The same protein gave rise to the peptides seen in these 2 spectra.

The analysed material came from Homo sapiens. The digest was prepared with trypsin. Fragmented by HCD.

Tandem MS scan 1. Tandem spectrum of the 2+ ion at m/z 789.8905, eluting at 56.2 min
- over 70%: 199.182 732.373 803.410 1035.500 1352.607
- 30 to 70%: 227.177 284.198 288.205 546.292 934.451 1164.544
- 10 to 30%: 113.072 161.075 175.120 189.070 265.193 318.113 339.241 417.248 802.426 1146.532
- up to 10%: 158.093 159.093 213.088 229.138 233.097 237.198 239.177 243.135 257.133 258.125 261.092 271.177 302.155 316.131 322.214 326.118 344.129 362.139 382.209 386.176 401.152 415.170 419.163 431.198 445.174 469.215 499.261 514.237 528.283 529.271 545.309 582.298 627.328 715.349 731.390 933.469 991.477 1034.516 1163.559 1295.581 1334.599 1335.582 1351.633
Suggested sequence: LLGMETMAWQ[+0.9840]EIR
How sure: confident, 99%
Identified fragments: 158.093 y1-17; 159.093 imm W; 161.075 internal GM-28; 175.120 y1; 189.070 internal GM; 199.182 a2; 227.177 b2; 233.097 internal TM; 243.135 internal EI; 258.125 internal AW; 261.092 internal ME; 271.177 y2-17; 284.198 b3; 288.205 y2; 302.155 internal LGM; 316.131 internal WQ[+0.9840]; 318.113 internal GME; 344.129 internal MET-18; 362.139 internal MET; 417.248 y3; 419.163 internal GMET; 431.198 internal LGME; 445.174 internal WQ[+0.9840]E; 528.283 y4-18; 529.271 y4-17; 546.292 y4; 715.349 y5-17; 732.373 y5; 803.410 y6; 934.451 y7; 1035.500 y8; 1146.532 y9-18; 1164.544 y9; 1295.581 y10; 1334.599 y11-18; 1335.582 y11-17; 1352.607 y11

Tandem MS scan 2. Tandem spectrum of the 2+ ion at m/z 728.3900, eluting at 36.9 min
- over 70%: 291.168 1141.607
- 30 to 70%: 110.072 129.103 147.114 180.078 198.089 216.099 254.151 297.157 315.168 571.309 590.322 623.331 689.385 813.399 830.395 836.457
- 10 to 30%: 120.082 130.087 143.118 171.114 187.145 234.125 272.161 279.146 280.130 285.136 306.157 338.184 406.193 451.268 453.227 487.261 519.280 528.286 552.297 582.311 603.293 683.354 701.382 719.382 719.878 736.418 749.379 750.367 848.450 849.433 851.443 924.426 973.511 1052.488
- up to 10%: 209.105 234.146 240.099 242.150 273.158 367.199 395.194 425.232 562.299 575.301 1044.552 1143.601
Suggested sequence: QSVPAHFVALN[+0.9840]GSK
How sure: confident, 99%
Identified fragments: 110.072 imm H; 120.082 imm F; 129.103 y1-18; 130.087 y1-17; 143.118 internal VA-28; 147.114 y1; 171.114 internal VA; 198.089 b2-18; 209.105 internal AH; 216.099 b2; 234.146 y2; 273.158 y3-18; 285.136 internal HF; 291.168 y3; 297.157 b3-18; 306.157 internal PAH; 315.168 b3; 395.194 b4-17; 406.193 y4; 453.227 internal PAHF; 487.261 y9^2+; 519.280 y5; 552.297 internal PAHFV; 562.299 y11-18^2+; 571.309 y11^2+; 590.322 y6; 603.293 b6-17; 623.331 internal PAHFVA; 689.385 y7; 719.382 p-18^2+; 719.878 p-17^2+; 749.379 b7-18; 750.367 b7-17; 836.457 y8; 848.450 b8-18; 849.433 b8-17; 973.511 y9; 1044.552 y10; 1141.607 y11

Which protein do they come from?
Complement C2 (C2, P06681).

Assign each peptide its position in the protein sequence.
LLGMETMAWQEIR (356-368), QSVPAHFVALNGSK (611-624).

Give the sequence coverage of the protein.
Of the 752 residues in the protein, the peptides cover 27, or 4%.